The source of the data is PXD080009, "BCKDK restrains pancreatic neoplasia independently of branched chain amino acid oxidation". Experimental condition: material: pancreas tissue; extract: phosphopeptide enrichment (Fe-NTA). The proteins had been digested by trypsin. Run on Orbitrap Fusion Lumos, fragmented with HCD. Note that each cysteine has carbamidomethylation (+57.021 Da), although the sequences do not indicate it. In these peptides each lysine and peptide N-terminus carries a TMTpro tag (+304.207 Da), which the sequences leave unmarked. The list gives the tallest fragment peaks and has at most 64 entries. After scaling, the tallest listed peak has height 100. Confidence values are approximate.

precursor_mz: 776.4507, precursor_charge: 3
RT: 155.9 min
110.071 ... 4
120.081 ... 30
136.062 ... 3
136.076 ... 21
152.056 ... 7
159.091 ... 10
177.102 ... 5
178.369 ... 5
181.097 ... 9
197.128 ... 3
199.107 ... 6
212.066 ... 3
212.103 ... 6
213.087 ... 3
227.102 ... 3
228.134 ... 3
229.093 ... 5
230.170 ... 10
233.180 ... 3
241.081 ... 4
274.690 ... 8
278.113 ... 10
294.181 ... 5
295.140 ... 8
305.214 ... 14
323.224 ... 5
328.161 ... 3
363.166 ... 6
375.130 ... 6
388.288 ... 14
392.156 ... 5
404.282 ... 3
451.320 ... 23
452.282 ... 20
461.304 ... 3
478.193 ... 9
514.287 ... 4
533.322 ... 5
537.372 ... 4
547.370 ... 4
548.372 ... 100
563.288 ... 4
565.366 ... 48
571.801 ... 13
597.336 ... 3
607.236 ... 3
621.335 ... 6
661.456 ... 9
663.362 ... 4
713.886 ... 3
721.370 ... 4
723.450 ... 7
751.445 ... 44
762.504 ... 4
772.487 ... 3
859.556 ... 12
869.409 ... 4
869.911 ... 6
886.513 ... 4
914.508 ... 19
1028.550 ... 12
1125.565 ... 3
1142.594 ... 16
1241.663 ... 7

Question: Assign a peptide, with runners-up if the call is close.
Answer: FIWYNNVINPTLPK - almost certain

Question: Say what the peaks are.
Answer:
  548.372 y2
  565.366 b2
  751.445 b3
  120.081 imm F
  451.320 y1
  136.076 imm Y
  452.282 b1
  914.508 b4
  1142.594 b6
  305.214 whole tag
  1028.550 b5
  859.556 y5
  278.113 int(YN)
  159.091 imm W
  661.456 y3
  181.097 int(PT-18)
  274.690 y2(2+)
  1241.663 b7
  723.450 a3
  212.103 int(NP)
  199.107 int(PT)
  229.093 int(NN)
  392.156 int(YNN)
  886.513 a4
  537.372 a2
  762.504 y4
  328.161 int(NNV)
  228.134 int(IN)
  1125.565 b6-17